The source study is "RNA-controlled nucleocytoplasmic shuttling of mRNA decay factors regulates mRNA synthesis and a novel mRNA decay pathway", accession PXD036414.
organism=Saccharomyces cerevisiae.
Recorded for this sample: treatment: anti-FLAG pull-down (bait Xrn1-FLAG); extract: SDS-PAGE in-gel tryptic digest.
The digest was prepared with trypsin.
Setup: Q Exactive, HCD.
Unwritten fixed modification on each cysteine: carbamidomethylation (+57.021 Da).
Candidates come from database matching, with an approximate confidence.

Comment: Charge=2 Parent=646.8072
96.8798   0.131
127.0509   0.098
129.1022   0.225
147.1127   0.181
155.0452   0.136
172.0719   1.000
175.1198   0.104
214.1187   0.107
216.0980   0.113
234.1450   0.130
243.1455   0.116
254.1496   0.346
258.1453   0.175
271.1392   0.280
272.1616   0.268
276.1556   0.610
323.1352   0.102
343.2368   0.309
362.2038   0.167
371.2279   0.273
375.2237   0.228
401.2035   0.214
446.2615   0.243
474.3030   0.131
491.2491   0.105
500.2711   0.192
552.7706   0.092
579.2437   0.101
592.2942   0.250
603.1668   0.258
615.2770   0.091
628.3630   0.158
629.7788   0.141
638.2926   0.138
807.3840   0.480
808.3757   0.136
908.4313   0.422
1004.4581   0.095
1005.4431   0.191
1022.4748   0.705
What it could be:
1. GNVNTSQTEQSK	0.99
Theoretical neutral mass: 1291.6004 Da
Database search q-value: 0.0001
Precursor neutral mass: 1291.600 Da
Stretches of unproven order: G1-N2, S6-Q7
Labelled peaks:
96.8798   0.131 "?"
127.0509   0.098 "?"
129.1022   0.225 "y1-H2O"
147.1127   0.181 "y1"
155.0452   0.136 "b2-NH3"
172.0719   1.000 "b2"
175.1198   0.104 "?"
214.1187   0.107 "internal NV"
216.0980   0.113 "internal NT"
234.1450   0.130 "y2"
243.1455   0.116 "a3"
254.1496   0.346 "?"
258.1453   0.175 "?"
271.1392   0.280 "b3"
272.1616   0.268 "?"
276.1556   0.610 "?"
323.1352   0.102 "?"
343.2368   0.309 "?"
362.2038   0.167 "y3"
371.2279   0.273 "?"
375.2237   0.228 "?"
401.2035   0.214 "?"
446.2615   0.243 "?"
474.3030   0.131 "?"
491.2491   0.105 "y4"
500.2711   0.192 "?"
552.7706   0.092 "?"
579.2437   0.101 "?"
592.2942   0.250 "y5"
603.1668   0.258 "?"
615.2770   0.091 "?"
628.3630   0.158 "?"
629.7788   0.141 "?"
638.2926   0.138 "precursor-NH3++"
807.3840   0.480 "y7"
808.3757   0.136 "?"
908.4313   0.422 "y8"
1004.4581   0.095 "y9-H2O"
1005.4431   0.191 "y9-NH3"
1022.4748   0.705 "y9"